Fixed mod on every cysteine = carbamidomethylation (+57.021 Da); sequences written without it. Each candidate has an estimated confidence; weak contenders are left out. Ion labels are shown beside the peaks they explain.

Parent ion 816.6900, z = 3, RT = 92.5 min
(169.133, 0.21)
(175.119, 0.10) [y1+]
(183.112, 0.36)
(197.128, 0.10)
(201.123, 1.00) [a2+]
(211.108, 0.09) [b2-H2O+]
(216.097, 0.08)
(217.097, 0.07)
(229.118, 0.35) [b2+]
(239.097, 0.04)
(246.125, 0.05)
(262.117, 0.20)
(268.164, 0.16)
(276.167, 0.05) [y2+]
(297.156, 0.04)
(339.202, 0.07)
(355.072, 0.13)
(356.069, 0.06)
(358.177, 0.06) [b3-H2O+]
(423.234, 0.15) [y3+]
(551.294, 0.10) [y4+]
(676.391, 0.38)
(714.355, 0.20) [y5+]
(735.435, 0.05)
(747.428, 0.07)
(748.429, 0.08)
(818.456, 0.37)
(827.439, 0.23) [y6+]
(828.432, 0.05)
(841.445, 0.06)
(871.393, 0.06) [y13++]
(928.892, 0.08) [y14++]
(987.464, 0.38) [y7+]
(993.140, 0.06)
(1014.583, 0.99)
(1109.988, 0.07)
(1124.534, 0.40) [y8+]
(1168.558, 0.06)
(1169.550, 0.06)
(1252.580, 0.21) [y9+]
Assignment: EVFN(deam)TDECSIQHCLYQFTR
How sure: probable
Other contenders: EVFNTDECSIQHCLYQFTR as its M+1 isotope (outside chance)
A deamidated peptide is hard to tell from a heavier isotope of the unmodified one.
Modified residues: deamidation on N4
Elemental formula: C105H154N28O36S2
Calculated monoisotopic mass: 2447.0522 Da
Precursor mass error: -1.6 ppm
Share of listed intensity explained: 47%
Backbone bonds with an ion: 12 of 18
From protein: Ubiquitin carboxyl-terminal hydrolase 16 (USP16, Q9Y5T5)
Position in protein: 624-642
Observed mass: 2447.048 Da

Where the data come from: Sample species: Homo sapiens. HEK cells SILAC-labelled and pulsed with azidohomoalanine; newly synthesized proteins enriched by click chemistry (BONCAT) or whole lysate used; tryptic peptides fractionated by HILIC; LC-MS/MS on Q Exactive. Conditions of this sample: material: cultured cells; fraction: HILIC fraction 12. Enzyme: trypsin. Spectra were acquired by HCD fragmentation.